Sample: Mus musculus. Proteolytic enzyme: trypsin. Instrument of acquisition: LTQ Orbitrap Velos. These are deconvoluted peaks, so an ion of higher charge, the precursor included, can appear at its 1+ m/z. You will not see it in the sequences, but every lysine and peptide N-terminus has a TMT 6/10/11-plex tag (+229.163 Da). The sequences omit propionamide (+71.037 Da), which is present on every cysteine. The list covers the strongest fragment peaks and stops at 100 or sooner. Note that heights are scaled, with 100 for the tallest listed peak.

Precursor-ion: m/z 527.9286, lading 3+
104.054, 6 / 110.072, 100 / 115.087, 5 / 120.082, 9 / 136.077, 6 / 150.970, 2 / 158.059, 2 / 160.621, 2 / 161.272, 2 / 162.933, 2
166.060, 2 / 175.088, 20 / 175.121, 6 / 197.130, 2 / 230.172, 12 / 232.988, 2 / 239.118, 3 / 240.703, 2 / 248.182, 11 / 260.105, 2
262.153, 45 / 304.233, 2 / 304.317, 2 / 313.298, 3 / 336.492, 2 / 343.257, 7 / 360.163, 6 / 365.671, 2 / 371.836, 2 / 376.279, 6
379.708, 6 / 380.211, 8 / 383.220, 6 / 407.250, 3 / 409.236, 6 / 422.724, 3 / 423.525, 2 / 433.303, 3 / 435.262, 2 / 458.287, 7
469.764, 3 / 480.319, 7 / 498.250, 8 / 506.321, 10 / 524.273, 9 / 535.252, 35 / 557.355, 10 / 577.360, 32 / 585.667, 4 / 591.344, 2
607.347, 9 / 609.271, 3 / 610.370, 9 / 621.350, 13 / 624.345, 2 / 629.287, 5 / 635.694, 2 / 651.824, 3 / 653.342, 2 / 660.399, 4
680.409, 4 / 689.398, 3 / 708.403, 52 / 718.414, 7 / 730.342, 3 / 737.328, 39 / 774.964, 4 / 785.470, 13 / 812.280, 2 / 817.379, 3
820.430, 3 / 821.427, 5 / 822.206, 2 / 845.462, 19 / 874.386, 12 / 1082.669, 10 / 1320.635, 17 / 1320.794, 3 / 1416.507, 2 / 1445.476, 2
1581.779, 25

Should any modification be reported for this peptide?
Yes, modified as follows: oxidation on W6.

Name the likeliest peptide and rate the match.
* IYAMHW[+15.9949]GTDSR, probability 0.95

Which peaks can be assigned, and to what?
104.054 [immonium M], 110.072 [immonium H], 136.077 [immonium Y], 175.121 [y1], 230.172 [intact tag], 260.105 [int W[+15.9949]G], 262.153 [y2], 343.257 [b1], 360.163 [y6-H2O 2+], 506.321 [b2], 524.273 [b6 2+], 535.252 [y5], 577.360 [b3], 680.409 [a4], 708.403 [b4], 737.328 [y6], 845.462 [b5], 874.386 [y7], 1320.635 [b9], 1581.779 [prec]

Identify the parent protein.
Guanine nucleotide-binding protein G(I)/G(S)/G(T) subunit beta-2 (Gnb2, P62880), residues 58 to 68; number of other genes with the same peptide: 1.

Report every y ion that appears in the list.
y1, y2, y5, y6 and y7.